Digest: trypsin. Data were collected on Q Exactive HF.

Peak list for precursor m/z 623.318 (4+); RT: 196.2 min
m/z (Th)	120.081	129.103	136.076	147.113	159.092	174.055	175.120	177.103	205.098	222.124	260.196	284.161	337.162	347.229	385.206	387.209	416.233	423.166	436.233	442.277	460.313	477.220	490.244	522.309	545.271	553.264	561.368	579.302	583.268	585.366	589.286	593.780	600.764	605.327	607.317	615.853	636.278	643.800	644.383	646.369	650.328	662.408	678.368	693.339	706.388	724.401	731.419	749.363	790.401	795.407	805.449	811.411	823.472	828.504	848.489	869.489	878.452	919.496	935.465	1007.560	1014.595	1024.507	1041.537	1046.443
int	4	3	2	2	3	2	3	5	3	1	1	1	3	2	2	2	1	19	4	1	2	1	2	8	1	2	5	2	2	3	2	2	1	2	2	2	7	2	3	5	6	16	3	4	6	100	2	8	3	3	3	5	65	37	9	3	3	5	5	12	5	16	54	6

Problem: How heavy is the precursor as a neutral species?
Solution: 2489.243 Da = 4 × (m/z − 1.00728).

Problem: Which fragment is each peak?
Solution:
147.113,y1
260.196,y2
347.229,y3
460.313,y4
662.408,y6
848.489,y7
724.401,y12 2+
337.162,b3
436.233,b4
650.328,b6
643.800,b11 2+
693.339,b12 2+
129.103,y1-H2O
416.233,y7-NH3 2+
136.076,imm(Y)
159.092,imm(W)

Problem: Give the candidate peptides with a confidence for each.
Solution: AQHVVDETYKDVEQWTTLSIK - 99%

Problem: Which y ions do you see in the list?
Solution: y1, y2, y3, y4, y6, y7 and y12.

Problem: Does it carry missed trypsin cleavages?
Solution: Missed cleavages: 1; C-terminal to K10.

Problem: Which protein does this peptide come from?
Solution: Alpha-1,4 glucan phosphorylase (BN1205_094750, A0A125YFU7, Toxoplasma gondii), residues 842 to 862.

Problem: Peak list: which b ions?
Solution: b3, b4, b6, b11 and b12.